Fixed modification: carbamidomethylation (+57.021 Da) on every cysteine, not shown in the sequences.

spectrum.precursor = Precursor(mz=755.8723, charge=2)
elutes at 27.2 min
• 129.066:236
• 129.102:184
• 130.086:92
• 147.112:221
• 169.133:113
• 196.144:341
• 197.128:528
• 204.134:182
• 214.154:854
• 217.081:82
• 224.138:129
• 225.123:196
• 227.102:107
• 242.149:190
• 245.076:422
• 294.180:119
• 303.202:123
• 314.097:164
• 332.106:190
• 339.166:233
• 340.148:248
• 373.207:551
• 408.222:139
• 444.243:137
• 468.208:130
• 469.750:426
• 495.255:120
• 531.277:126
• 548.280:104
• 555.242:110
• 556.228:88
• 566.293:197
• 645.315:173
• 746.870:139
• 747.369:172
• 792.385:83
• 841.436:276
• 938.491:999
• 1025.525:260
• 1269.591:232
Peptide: QIDESPPVNSAPEK
Probability correct: 99%
Modified residues: none
Calculated mass: 1509.7311 Da
Share of listed intensity explained: 89%
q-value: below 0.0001
Protein: Uncharacterized protein (PANT1444_LOCUS252, A0A7S0DV97)
Position in protein: 21-34
Annotated peaks: y_1 = 147.112; y_3 = 373.207; y_4 = 444.243; y_5 = 531.277; y_6 = 645.315; y_8 = 841.436; y_9 = 938.491; y_9^2 = 469.750; y_10 = 1025.525; y_12 = 1269.591; b_2 = 242.149; y_1-H2O = 129.102; y_1-NH3 = 130.086; b_2-H2O = 224.138; b_2-NH3 = 225.123; b_3-H2O = 339.166; b_3-NH3 = 340.148; b_4-H2O = 468.208; b_5-H2O = 555.242; b_5-NH3 = 556.228; a_2 = 214.154; p-H2O^2 = 746.870; int PV-CO = 169.133; int PV = 197.128; int ES = 217.081; int PE = 227.102; int DE = 245.076; int PPV = 294.180; int DES-H2O = 314.097; int DES = 332.106; int PPVN = 408.222; int PPVNS = 495.255; int PPVNSA = 566.293; p-H2O^2 M+1 = 747.369

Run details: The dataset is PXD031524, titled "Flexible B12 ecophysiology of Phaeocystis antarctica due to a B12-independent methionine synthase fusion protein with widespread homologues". Organism(s): Phaeocystis antarctica. Digested with trypsin. Note that the instrument was Q Exactive.